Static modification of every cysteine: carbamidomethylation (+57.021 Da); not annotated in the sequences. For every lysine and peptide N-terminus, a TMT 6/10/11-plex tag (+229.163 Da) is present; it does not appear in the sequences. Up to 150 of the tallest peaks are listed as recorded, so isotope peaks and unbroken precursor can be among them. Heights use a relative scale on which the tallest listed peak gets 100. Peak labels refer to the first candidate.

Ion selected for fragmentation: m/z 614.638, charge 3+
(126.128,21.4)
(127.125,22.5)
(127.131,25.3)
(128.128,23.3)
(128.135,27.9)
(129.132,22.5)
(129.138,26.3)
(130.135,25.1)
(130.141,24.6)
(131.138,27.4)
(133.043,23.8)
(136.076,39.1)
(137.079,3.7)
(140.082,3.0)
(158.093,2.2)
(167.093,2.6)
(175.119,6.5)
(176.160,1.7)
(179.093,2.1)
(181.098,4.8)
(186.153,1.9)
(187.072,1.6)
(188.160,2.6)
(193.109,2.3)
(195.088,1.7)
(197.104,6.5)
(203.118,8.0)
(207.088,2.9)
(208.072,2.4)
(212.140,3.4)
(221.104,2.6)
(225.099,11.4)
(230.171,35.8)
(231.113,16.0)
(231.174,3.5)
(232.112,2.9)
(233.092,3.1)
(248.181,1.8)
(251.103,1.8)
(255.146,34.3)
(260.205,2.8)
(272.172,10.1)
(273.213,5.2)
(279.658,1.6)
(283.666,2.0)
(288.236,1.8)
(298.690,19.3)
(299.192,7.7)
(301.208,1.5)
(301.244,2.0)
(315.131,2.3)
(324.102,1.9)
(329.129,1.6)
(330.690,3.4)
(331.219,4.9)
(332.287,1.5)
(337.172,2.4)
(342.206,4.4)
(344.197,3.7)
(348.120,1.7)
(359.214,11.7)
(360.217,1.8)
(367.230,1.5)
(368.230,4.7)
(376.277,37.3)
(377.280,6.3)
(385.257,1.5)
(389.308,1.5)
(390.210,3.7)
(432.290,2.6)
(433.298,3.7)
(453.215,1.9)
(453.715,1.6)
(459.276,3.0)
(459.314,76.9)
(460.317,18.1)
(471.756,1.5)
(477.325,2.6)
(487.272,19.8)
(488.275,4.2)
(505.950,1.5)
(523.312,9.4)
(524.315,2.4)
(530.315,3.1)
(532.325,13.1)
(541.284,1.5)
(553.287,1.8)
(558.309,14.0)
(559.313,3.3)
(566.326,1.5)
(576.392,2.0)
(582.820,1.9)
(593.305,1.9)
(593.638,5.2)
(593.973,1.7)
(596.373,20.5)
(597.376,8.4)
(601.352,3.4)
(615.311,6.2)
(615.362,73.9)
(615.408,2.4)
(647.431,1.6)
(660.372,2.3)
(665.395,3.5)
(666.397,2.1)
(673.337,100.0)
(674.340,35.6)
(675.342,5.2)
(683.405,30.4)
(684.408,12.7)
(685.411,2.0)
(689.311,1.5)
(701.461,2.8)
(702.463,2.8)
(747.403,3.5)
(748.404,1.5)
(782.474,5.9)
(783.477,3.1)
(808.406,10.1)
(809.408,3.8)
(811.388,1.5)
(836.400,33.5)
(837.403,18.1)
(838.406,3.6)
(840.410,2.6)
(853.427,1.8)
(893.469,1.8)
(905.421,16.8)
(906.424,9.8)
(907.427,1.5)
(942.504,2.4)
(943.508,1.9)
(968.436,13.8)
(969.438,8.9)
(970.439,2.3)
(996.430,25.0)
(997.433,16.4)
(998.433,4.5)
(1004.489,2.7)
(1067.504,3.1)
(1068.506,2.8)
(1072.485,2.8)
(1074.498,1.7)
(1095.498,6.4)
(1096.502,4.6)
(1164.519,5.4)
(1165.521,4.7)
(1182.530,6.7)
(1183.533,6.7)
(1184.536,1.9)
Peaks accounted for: 376.28: y_1; 523.31: y_2; 660.37: y_3; 330.69: y_3^2+; 747.40: y_4; 359.21: b_1; 487.27: b_2; 558.31: b_3; 673.34: b_4; 836.40: b_5; 996.43: b_6; 1095.50: b_7; 1182.53: b_8; 459.31: y_2-64; 596.37: y_3-64; 298.69: y_3-64^2+; 683.41: y_4-64; 782.47: y_5-64; 942.50: y_6-64; 541.28: b_3-17; 1164.52: b_8-18; 331.22: a_1; 459.28: a_2; 530.32: a_3; 808.41: a_5; 968.44: a_6; 1067.50: a_7; 593.31: precursor-64^3+; 315.13: QAD internal; 133.04: imm. C(cam); 136.08: imm. Y; 230.17: cleaved tag; 126.13: reporter ion; 127.13: reporter ion; 127.13: reporter ion; 128.13: reporter ion; 128.14: reporter ion; 129.13: reporter ion; 129.14: reporter ion; 130.14: reporter ion; 130.14: reporter ion; 131.14: reporter ion; 137.08: imm. Y iso1; 231.17: cleaved tag iso1; 299.19: y_3-64^2+ iso1; 360.22: b_1 iso1; 377.28: y_1 iso1; 460.32: y_2-64 iso1; 488.28: b_2 iso1; 524.32: y_2 iso1; 559.31: b_3 iso1; 597.38: y_3-64 iso1; 674.34: b_4 iso1; 675.34: b_4 iso2; 684.41: y_4-64 iso1; 685.41: y_4-64 iso2; 748.40: y_4 iso1; 783.48: y_5-64 iso1; 809.41: a_5 iso1; 837.40: b_5 iso1; 838.41: b_5 iso2; 943.51: y_6-64 iso1; 969.44: a_6 iso1; 970.44: a_6 iso2; 997.43: b_6 iso1; 998.43: b_6 iso2; 1068.51: a_7 iso1; 1096.50: b_7 iso1; 1165.52: b_8-18 iso1; 1183.53: b_8 iso1; 1184.54: b_8 iso2
Interpretation: EQADYCVSHM(ox)K
Match confidence: firm, 99%
Modifications: oxidation on M10
Theoretical neutral mass: 1840.8854 Da
Backbone bonds with an ion: 10 of 10
Stretches of unproven order: none

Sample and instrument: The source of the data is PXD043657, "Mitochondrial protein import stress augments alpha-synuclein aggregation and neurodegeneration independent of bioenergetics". The sample comes from Mus musculus. Sample conditions: material: spinal cord, Triton X-100 insoluble fraction; extract: 0.5% Triton X-100 insoluble fraction. Proteins were cut into peptides with trypsin. Mass spectrometer used: Orbitrap Fusion Lumos.